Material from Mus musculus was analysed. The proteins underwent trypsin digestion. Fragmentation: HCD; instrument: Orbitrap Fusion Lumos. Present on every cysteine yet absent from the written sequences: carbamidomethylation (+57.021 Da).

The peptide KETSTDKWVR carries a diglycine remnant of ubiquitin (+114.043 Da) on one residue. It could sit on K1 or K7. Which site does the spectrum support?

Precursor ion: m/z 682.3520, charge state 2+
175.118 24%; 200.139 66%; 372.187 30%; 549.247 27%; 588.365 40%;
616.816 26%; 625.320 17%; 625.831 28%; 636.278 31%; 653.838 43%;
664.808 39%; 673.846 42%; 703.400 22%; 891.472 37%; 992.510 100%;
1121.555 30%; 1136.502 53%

Answer: K1 (K[GG]ETSTDKWVR). ion(s): y4 at 588.365, y7 at 891.472 and y8 at 992.510 | fits: K1 | does not fit: K7.

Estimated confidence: high, 99%
Interpreted peaks:
992.510,y8
673.846,parent-NH3(2+)
588.365,y4
891.472,y7
1121.555,y9
372.187,b2
175.118,y1